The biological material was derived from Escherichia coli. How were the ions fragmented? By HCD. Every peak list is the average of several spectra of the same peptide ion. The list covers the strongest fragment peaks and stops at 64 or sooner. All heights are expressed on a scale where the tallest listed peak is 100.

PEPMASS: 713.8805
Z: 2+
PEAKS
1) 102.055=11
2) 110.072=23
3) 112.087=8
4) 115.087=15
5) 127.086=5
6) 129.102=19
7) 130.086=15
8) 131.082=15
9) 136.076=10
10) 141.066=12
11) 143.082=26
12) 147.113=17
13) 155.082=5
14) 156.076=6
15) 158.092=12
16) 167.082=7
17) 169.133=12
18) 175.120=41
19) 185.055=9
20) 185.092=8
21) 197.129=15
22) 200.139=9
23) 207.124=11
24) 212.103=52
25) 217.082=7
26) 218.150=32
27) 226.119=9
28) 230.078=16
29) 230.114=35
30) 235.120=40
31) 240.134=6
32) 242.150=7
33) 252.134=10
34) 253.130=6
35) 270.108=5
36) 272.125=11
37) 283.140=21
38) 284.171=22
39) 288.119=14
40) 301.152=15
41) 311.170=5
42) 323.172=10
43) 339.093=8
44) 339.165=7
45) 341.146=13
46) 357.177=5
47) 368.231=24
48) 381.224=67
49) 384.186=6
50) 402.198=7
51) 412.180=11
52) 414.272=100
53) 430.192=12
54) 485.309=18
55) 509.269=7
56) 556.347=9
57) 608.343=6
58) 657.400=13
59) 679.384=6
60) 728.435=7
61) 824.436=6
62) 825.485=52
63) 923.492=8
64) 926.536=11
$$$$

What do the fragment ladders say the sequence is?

Neutral precursor mass: 1425.746 Da, from m/z 713.8805 at charge 2+.

Starting from water plus a proton (19.018), the y series reads from the C-terminus:
y1 147.113: +128.095 = K
y2 218.150: +71.037 = A
y4 414.272: +196.122 = a gap (could be P + V, in either order)
y5 485.309: +71.037 = A
y6 556.347: +71.038 = A
y7 657.400: +101.053 = T
y8 728.435: +71.035 = A
y9 825.485: +97.050 = P
y10 926.536: +101.051 = T
Interval from the last y ion to the full peptide (MH+): 500.22 = unidentified residues

b ladder (N-terminus first), start = proton (1.007):
b2 143.082: +142.075 = a gap consistent with A + A
b3 230.114: +87.032 = S
b4 301.152: +71.038 = A
b5 430.192: +129.040 = E

Between the cleavages of b 430.192 and y 926.536, by the precursor mass: 71.03 = A

Sequence with mass gaps: [142.075 Da]SAEATPATAA[196.122 Da]AK.

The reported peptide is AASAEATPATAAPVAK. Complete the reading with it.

- AA: calculated 142.074, observed 142.075
- PV: calculated 196.121, observed 196.122
The whole peptide comes to 1425.746 Da, against 1425.746 measured.

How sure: 99%
Peak annotations: immonium E = 102.055 | a2 = 115.087 | y1-18 = 129.102 | y1-17 = 130.086 | b2 = 143.082 | y1 = 147.113 | int. PV-28 = 169.133 | int. PV = 197.129 | y2-18 = 200.139 | b3-18 = 212.103 | y2 = 218.150 | b3 = 230.114 | int. AAP = 240.134 | int. SAE-18 = 270.108 | int. AEA = 272.125 | b4-18 = 283.140 | int. SAE = 288.119 | b4 = 301.152 | a5 = 402.198 | b5-18 = 412.180 | y4 = 414.272 | b5 = 430.192 | y5 = 485.309 | int. PATAAP = 509.269 | y6 = 556.347 | y7 = 657.400 | y8 = 728.435 | y9 = 825.485 | y10 = 926.536